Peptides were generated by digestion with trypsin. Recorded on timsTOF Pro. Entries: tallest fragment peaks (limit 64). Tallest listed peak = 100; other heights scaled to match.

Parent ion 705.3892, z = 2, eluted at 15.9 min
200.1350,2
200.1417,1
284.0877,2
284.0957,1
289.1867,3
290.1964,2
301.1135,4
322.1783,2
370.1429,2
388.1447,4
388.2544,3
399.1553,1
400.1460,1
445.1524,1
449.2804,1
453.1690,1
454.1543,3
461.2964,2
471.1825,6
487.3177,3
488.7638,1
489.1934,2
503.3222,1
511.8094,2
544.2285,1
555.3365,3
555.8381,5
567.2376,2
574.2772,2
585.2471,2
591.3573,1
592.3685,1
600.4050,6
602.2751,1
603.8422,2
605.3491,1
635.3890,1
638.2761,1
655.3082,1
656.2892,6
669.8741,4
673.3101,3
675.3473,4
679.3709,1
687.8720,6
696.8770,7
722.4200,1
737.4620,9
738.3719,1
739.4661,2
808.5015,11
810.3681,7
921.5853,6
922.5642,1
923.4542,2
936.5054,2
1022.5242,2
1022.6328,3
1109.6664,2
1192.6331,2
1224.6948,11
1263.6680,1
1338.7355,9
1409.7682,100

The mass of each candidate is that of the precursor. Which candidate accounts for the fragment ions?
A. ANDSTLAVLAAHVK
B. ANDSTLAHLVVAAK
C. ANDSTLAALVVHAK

The peptide is ANDSTLAHLVVAAK (B).

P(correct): 99%
Assigned peaks:
289.1867	y3
388.2544	y4
487.3177	y5
600.4050	y6
737.4620	y7
808.5015	y8
921.5853	y9
461.2964	y9^2
1022.6328	y10
1109.6664	y11
555.3365	y11^2
1224.6948	y12
1338.7355	y13
669.8741	y13^2
301.1135	b3
388.1447	b4
489.1934	b5
602.2751	b6
673.3101	b7
810.3681	b8
923.4542	b9
1022.5242	b10
1192.6331	b12
1263.6680	b13
603.8422	y12-18^2
284.0877	b3-17
471.1825	b5-18
585.2471	b6-17
655.3082	b7-18
656.2892	b7-17
574.2772	a6
696.8770	parent-17^2
1409.7682	parent
555.8381	y11^2 isotope